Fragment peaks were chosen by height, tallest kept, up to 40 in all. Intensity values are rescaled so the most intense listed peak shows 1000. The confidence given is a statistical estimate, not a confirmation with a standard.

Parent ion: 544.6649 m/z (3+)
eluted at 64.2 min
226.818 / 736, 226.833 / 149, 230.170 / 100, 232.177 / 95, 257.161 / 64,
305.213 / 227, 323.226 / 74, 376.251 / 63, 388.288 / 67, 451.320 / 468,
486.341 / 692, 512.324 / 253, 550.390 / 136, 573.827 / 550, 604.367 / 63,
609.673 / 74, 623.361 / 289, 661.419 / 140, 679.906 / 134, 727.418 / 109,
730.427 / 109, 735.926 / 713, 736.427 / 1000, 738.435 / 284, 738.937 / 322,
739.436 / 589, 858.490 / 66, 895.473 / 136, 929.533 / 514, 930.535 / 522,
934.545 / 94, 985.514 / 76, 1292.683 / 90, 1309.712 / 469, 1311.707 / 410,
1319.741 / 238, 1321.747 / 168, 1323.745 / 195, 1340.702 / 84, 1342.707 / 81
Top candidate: (+304.21)-K(+304.21)MYDVLVR
ID confidence: high, 98%
Close rivals: -
Modifications: a TMTpro tag on the N-terminus and a TMTpro tag on K1
Calculated monoisotopic mass: 1630.9726 Da
Precursor mass error: +0.2 ppm
Intensity explained: 20%
Bond coverage: 4 of 7
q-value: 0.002
Protein match: ATP-dependent DNA helicase RecG (recG, Q6MKR1)
Position in protein: 86-93
Protein's organism: Bdellovibrio bacteriovorus
Order taken from the database: M2-D4, V7-R8
Peak identities: y_2-NH3 = 257.161 | cleaved tag = 305.213 | y_4 = 486.341 | b_4++ = 573.827 | b_5++ = 623.361 | b_6++ = 679.906 | y_7 = 895.473

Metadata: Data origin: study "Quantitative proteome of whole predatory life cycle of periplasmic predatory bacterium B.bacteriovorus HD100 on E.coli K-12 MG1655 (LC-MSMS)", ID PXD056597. The sample was prepared from Bdellovibrio bacteriovorus HD100. Proteins were digested with trypsin. Mass spectrometer: Orbitrap Fusion Lumos.